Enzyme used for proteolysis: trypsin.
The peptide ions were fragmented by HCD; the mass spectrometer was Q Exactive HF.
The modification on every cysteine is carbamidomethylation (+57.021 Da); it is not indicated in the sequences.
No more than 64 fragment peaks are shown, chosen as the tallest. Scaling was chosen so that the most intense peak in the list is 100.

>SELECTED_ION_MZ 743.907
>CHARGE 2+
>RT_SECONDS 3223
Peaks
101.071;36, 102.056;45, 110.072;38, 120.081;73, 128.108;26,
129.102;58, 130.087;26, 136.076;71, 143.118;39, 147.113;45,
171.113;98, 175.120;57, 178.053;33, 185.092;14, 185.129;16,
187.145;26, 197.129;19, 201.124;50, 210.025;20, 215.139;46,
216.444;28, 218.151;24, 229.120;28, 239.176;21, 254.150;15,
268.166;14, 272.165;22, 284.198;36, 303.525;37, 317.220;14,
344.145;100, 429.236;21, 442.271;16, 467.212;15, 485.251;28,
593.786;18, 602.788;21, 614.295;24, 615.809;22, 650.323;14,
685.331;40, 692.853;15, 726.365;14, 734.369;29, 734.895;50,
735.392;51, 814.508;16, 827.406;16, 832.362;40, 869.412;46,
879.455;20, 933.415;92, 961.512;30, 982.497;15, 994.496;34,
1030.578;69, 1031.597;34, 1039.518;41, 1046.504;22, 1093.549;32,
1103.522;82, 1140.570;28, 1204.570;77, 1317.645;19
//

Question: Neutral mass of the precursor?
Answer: The m/z less the proton mass (1.00728), all multiplied by 2, is 1485.799 Da.

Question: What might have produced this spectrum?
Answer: LDDISEDGVLLVAK, firm

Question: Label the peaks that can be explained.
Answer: y1 +K 147.113 | y2 +A 218.151 | y3 +V 317.220 | y8 814.508 | y10 +SE 1030.578 | b2 +LD 229.120 | b3 +D 344.145 | y1-H2O 129.102 | y1-NH3 130.087 | a2 201.124 | precursor-H2O++ 734.895 | precursor-NH3++ 735.392 | int. LVA 284.198 | imm. E 102.056